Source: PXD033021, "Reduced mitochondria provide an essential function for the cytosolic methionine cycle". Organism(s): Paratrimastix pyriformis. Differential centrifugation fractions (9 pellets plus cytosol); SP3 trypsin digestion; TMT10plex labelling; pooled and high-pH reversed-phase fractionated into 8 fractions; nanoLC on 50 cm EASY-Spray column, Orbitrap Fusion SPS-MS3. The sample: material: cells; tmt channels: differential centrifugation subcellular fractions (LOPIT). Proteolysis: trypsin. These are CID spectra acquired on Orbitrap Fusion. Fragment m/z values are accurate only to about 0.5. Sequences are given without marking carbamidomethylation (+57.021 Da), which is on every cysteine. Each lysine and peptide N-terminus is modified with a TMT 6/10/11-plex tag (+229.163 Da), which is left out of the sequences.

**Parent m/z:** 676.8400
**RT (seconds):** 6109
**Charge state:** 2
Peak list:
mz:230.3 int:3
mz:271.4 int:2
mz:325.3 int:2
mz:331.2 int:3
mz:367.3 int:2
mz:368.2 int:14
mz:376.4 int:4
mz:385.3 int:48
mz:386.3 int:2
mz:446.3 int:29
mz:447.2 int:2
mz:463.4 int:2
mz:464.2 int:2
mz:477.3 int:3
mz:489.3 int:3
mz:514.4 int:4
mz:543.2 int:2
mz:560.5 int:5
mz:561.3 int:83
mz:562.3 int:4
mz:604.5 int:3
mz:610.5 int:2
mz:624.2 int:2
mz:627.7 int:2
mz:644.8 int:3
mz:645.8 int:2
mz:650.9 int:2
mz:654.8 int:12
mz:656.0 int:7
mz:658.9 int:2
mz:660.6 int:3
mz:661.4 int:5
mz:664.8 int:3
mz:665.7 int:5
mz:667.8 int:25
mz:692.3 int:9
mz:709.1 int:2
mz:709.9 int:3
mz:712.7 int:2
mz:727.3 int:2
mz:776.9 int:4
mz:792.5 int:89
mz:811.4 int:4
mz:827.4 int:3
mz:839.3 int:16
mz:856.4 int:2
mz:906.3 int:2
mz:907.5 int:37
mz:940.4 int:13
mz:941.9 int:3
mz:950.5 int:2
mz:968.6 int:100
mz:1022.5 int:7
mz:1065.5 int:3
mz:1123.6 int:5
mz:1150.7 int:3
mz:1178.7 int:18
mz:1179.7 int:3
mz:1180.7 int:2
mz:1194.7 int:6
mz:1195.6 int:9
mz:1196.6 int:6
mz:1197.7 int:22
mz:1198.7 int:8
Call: TDDMFEPLR
P(correct): 0.99
Calculated monoisotopic mass: 1351.6645 Da
Precursor mass error: +0.7 ppm
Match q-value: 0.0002
Source protein: Dynein heavy chain 17 (PAPYR_7802, A0ABQ8UEL3)
Location: 1230-1238
Protein's organism: Paratrimastix pyriformis
Precursor neutral mass: 1351.665 Da
Order not fixed by the main ion series: none
Annotation:
385.3 → y3
514.4 → y4
661.4 → y5
792.5 → y6
907.5 → y7
1022.5 → y8
331.2 → b1
446.3 → b2
561.3 → b3
692.3 → b4
839.3 → b5
968.6 → b6
1065.5 → b7
1178.7 → b8
367.3 → y3-H2O
368.2 → y3-NH3
950.5 → b6-H2O
811.4 → a5
940.4 → a6
667.8 → parent-H2O++
386.3 → y3 iso1
447.2 → b2 iso1
562.3 → b3 iso1
1179.7 → b8 iso1